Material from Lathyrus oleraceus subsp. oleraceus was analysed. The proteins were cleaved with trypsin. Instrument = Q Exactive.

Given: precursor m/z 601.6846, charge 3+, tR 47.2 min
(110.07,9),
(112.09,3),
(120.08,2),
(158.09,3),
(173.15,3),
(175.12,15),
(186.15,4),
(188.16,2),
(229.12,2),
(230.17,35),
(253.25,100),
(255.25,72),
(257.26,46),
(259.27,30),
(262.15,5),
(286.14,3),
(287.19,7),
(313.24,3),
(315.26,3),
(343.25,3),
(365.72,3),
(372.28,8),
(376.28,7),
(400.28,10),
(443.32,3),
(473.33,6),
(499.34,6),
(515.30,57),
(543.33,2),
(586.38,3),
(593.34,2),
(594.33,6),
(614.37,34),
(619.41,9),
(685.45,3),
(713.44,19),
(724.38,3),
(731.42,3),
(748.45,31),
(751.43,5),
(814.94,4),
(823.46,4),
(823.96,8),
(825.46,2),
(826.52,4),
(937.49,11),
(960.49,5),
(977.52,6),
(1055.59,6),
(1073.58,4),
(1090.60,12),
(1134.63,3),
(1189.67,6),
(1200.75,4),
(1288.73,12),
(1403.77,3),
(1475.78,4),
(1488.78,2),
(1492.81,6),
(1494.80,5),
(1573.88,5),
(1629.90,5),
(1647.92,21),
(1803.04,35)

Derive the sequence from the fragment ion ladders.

The precursor at m/z 601.6846, charge 3+, has a neutral mass of 1802.032 Da.

y series, C-terminal residue first, counted from water plus a proton (19.018):
y1 175.12: +156.10 = R
y3 619.41: +444.29 = a gap that could be K(+229.16) + S
y4 748.45: +129.04 = E
y6 977.52: +229.07 = a gap that could be D + N
y7 1090.60: +113.08 = L/I
y8 1189.67: +99.07 = V
y10 1403.77: +214.10 = a gap that could be D + V
Between the last y ion and the whole peptide (MH+): 399.27 = a gap that could be A + V, or G + L/I, after taking off the terminal +229.16

The b ions, taken from the N-terminus, build up from a proton (1.007):
b1 287.19: +286.18 = G with the terminal +229.16
b2 400.28: +113.09 = L/I
b3 515.30: +115.02 = D
b4 614.37: +99.07 = V
b5 713.44: +99.07 = V
b6 826.52: +113.08 = L/I
b8 1055.59: +229.07 = a gap that could be D + N

These singly charged ions give only part of the sequence: (tmt)-GLDVVL[229.07 Da]E[444.29 Da]R. L = Leu or Ile.

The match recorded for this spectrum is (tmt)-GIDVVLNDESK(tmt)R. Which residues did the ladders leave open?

Gap 229.07 -> ND (229.070)
Gap 444.29 -> SK(tmt) (444.290)
Peptide mass: 1802.030 Da (calculated).

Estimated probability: 0.99
Fragment assignments: 112.09 is imm(R-NH3), 158.09 is y1-NH3, 175.12 is y1, 230.17 is cleaved tag, 287.19 is b1, 365.72 is y4-H2O++, 372.28 is a2, 400.28 is b2, 515.30 is b3, 586.38 is a4, 614.37 is b4, 619.41 is y3, 685.45 is a5, 713.44 is b5, 731.42 is y4-NH3, 748.45 is y4, 826.52 is b6, 960.49 is y6-NH3, 977.52 is y6, 1055.59 is b8, 1073.58 is y7-NH3, 1090.60 is y7, 1189.67 is y8, 1403.77 is y10, 1803.04 is prec